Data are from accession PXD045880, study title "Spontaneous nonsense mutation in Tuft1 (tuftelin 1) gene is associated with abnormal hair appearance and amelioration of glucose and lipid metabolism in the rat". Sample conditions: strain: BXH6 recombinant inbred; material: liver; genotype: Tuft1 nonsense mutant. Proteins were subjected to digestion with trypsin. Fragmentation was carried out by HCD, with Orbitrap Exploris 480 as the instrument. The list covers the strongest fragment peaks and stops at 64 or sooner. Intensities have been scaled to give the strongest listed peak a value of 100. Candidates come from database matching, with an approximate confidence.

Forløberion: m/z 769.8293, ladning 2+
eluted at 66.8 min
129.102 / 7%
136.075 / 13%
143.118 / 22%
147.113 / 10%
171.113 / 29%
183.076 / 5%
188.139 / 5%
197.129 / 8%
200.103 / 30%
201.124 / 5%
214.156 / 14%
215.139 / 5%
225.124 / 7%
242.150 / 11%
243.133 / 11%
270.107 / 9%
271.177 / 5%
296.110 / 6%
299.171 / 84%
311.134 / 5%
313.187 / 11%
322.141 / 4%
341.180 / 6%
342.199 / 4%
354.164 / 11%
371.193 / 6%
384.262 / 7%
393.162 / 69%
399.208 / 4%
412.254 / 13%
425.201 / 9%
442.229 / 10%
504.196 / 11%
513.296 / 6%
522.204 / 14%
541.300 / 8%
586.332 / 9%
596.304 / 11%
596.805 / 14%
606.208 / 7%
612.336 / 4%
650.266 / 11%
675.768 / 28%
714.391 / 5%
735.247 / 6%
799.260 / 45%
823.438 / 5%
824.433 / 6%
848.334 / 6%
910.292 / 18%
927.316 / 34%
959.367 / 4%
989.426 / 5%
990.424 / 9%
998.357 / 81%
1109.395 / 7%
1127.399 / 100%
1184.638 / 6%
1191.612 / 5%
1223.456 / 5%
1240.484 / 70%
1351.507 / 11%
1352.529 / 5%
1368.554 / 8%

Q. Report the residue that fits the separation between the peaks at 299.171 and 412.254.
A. The gap equals 113.083 and corresponds to leucine or isoleucine (L/I), which has a residue mass of 113.084.

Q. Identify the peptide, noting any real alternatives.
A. VAQLEAQC(mmts)QEPC(mmts)K
Probability correct: 99%

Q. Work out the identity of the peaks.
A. 147.113 (y1) | 296.110 (y2) | 393.162 (y3) | 522.204 (y4) | 650.266 (y5) | 799.260 (y6) | 927.316 (y7) | 998.357 (y8) | 1127.399 (y9) | 1240.484 (y10) | 171.113 (b2) | 299.171 (b3) | 412.254 (b4) | 541.300 (b5) | 612.336 (b6) | 129.102 (y1-18) | 504.196 (y4-18) | 910.292 (y7-17) | 1109.395 (y9-18) | 1223.456 (y10-17) | 1351.507 (y11-17) | 675.768 (y11-18^2+) | 143.118 (a2) | 271.177 (a3) | 384.262 (a4) | 200.103 (AQ internal) | 214.156 (QL-28 internal) | 215.139 (LE-28 internal) | 225.124 (LE-18 internal) | 242.150 (QL internal) | 243.133 (LE internal) | 313.187 (AQL internal) | 371.193 (QLE internal) | 442.229 (AQLE internal)

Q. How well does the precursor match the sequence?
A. Theoretical m/z 769.8271; mass error +2.8 ppm.